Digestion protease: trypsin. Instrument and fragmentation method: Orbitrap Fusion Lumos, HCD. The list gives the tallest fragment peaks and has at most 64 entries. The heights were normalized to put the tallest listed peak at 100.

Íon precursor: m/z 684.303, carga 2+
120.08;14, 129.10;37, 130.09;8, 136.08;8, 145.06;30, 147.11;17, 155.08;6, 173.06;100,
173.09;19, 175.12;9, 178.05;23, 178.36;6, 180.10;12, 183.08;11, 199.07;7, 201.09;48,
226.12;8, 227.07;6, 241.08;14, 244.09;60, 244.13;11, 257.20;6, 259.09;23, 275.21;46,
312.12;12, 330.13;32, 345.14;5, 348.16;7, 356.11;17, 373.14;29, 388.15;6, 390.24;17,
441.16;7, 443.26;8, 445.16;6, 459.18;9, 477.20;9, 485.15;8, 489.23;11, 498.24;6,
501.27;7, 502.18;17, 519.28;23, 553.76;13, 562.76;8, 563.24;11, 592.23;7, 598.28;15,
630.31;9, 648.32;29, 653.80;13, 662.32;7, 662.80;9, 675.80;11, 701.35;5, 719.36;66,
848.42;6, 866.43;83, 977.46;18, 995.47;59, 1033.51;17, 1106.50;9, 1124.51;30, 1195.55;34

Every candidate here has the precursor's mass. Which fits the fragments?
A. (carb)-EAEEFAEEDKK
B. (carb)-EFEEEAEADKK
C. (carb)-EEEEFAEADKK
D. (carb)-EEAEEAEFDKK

(carb)-EAEEFAEEDKK (A). The b and y ion matches total 17 for A, 6 for B, 6 for C and 11 for D.

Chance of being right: 90%
Ion assignments: 120.08 [immonium F]; 129.10 [y1-18]; 130.09 [y1-17]; 145.06 [a1]; 147.11 [y1]; 173.06 [b1]; 173.09 [internal AE-28]; 183.08 [internal AE-18]; 201.09 [internal AE]; 241.08 [internal EE-18]; 244.09 [b2]; 244.13 [internal DK]; 257.20 [y2-18]; 259.09 [internal EE]; 275.21 [y2]; 312.12 [internal AEE-18]; 330.13 [internal AEE]; 345.14 [a3]; 348.16 [internal EFA]; 373.14 [b3]; 390.24 [y3]; 445.16 [internal AEED]; 477.20 [internal AEEF]; 489.23 [y8-18^2]; 498.24 [y8^2]; 501.27 [y4-18]; 502.18 [b4]; 519.28 [y4]; 553.76 [y9-18^2]; 562.76 [y9^2]; 598.28 [y10^2]; 630.31 [y5-18]; 648.32 [y5]; 675.80 [precursor-17^2]; 701.35 [y6-18]; 719.36 [y6]; 848.42 [y7-18]; 866.43 [y7]; 977.46 [y8-18]; 995.47 [y8]; 1106.50 [y9-18]; 1124.51 [y9]; 1195.55 [y10]